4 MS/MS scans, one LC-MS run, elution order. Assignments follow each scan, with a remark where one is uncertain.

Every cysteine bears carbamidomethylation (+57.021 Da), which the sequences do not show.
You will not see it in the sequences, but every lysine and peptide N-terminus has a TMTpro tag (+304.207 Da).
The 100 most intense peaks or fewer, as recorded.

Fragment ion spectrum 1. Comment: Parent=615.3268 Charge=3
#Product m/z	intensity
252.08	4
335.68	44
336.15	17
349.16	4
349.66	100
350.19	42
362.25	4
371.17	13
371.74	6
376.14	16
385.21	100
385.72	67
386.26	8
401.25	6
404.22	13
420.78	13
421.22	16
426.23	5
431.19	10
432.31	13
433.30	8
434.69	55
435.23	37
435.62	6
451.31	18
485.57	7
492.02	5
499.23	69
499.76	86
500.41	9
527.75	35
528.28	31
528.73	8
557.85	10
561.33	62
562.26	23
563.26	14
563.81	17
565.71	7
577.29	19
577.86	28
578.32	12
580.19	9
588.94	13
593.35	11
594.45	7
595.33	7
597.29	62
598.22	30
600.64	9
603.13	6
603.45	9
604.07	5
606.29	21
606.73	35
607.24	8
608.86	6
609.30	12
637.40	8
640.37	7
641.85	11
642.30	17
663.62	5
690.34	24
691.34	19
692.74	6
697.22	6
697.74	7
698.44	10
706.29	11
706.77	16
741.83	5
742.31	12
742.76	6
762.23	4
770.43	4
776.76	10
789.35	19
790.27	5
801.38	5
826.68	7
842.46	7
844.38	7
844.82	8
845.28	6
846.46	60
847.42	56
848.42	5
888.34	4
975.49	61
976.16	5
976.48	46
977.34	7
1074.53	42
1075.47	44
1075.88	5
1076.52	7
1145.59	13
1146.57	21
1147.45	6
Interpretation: AGAGHAVEGVEEASVR at M+1, 0.99
Fragment matches: 432.31 -> y4, 690.34 -> y6 +EE, 789.35 -> y7 +V, 846.46 -> y8 +G, 975.49 -> y9 +E, 1074.53 -> y10 +V, 1145.59 -> y11 +A, 698.44 -> b5, 349.66 -> b5++, 385.21 -> b6++ +A, 434.69 -> b7++ +V, 499.76 -> b8++ +E, 527.75 -> b9++ +G, 577.29 -> b10++ +V, 741.83 -> b13++ +EEA, 561.33 -> y5 or b4, 641.85 -> y12++ or b11++, 706.29 -> b12++ or y14++, 609.30 -> precursor-H2O+++, 790.27 -> y7 iso1

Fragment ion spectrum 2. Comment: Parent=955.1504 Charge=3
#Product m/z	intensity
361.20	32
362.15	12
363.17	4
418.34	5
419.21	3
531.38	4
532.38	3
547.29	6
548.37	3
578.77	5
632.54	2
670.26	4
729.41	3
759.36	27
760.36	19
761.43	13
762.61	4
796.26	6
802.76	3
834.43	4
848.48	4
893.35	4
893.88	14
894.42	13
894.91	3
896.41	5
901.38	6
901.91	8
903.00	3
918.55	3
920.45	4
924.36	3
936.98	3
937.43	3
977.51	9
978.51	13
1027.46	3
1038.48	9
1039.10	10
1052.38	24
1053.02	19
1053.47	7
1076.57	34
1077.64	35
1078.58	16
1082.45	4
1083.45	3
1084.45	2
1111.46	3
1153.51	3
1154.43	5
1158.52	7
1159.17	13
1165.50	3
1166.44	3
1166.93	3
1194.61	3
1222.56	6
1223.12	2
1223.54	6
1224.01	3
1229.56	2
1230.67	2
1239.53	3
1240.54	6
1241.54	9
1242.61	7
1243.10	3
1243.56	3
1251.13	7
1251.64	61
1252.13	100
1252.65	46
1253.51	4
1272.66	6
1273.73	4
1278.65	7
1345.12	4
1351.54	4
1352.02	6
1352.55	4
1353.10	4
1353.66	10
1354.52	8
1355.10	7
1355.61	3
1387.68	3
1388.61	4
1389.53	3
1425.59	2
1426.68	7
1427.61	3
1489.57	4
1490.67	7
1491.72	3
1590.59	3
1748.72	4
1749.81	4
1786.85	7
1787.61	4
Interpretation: LITESEVPVTTFSAEGHPDADWR at M+2, 0.99
Fragment matches: 361.20 -> y2 +WR, 547.29 -> y4 +AD, 759.36 -> y6 +PD, 896.41 -> y7 +H, 1082.45 -> y9 +EG, 1153.51 -> y10 +A, 1240.54 -> y11 +S, 1387.68 -> y12 +F, 893.88 -> y16++, 418.34 -> b1 +L, 531.38 -> b2 +I, 632.54 -> b3 +T, 848.48 -> b5 +ES, 977.51 -> b6 +E, 1076.57 -> b7 +V, 1272.66 -> b9 +PV, 1052.38 -> b17++, 1251.13 -> b21++, 548.37 -> y4 iso1, 1083.45 -> y9 iso1, 1273.73 -> b9 iso1

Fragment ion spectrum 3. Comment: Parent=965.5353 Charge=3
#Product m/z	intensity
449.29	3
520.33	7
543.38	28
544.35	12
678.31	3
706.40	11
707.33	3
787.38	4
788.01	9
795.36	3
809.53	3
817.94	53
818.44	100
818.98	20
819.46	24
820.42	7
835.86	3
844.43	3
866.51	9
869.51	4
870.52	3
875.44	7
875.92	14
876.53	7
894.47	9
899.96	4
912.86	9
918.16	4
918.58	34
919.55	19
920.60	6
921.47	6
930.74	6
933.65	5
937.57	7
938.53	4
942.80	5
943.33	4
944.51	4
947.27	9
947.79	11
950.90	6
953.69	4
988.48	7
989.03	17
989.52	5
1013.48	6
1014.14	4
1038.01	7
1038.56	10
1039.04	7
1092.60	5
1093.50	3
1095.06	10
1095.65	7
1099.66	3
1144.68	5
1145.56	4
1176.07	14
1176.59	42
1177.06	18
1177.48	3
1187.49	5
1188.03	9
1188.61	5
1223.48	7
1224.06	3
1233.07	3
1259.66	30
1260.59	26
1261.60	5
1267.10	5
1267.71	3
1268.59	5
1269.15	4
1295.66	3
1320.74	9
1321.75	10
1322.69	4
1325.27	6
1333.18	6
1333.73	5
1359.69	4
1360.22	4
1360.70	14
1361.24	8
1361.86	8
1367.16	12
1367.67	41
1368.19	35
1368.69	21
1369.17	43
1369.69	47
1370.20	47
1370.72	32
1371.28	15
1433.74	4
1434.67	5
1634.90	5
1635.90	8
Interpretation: GSAWIVPEDGTRPQLIGPGDLAIAR at M+1, 0.75; or GSAWIVPEDGTRPQ[+0.9840]LIGPGDLAIAR, 0.25
Fragment matches (best match): 543.38 -> y5, 869.51 -> y9, 1095.65 -> y11 +LI, 1320.74 -> y13 +PQ, 1634.90 -> y16 +GTR, 818.44 -> y16++, 875.92 -> y17++ +D, 989.03 -> y19++ +PE, 1038.56 -> y20++ +V, 1095.06 -> y21++ +I, 1188.03 -> y22++ +W, 449.29 -> b2 +GS, 520.33 -> b3 +A, 706.40 -> b4 +W, 918.58 -> b6 +IV, 1144.68 -> b8 +PE, 1259.66 -> b9 +D, 787.38 -> b12++ +GTR, 899.96 -> b14++ +PQ, 1176.59 -> b20++, 1360.70 -> b24++, 866.51 -> y17-H2O++, 947.79 -> b15-H2O++, 544.35 -> y5 iso1, 707.33 -> b4 iso1, 919.55 -> b6 iso1, 1145.56 -> b8 iso1, 1260.59 -> b9 iso1, 1321.75 -> y13 iso1

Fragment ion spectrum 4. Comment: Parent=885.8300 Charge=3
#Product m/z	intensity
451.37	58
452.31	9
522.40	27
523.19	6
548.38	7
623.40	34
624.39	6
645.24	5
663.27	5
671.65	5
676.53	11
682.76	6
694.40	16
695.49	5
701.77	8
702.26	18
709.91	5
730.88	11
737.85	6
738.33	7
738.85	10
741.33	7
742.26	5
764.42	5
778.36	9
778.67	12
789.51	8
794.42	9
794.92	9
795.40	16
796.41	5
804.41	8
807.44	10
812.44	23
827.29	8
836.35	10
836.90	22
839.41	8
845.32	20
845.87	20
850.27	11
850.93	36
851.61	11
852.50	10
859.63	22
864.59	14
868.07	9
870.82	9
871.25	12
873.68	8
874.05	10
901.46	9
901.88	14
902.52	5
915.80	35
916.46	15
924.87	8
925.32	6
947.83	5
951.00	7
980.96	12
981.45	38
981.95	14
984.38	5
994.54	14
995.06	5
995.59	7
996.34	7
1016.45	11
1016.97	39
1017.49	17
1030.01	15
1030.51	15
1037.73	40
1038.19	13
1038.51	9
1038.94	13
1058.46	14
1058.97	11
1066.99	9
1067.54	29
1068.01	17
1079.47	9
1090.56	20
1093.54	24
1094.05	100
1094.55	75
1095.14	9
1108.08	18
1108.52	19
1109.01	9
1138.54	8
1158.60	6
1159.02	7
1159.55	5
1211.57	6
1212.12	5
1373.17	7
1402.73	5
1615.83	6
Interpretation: M[+15.9949]GLEVPVENIWTSALATAK at M+1, 0.95
Fragment matches: 451.37 -> y1 +K, 522.40 -> y2 +A, 623.40 -> y3 +T, 694.40 -> y4 +A, 807.44 -> y5 +L, 1402.73 -> b10, 702.26 -> b10++, 794.92 -> b11++ +W, 981.45 -> b15++, 789.51 -> y5-H2O, 915.80 -> b14-H2O++, 1016.97 -> y16++ or b16++, 624.39 -> y3 iso1, 695.49 -> y4 iso1

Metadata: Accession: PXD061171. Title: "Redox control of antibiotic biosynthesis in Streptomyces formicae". Taxon: Streptomyces formicae. Recorded for this sample: material: whole-cell biomass; medium: SFM agar; time: 5 days growth. Digestion was done with trypsin. Instrument = Orbitrap Eclipse; fragmentation = CID. Fragments were measured at unit resolution, so match them within 0.5 m/z.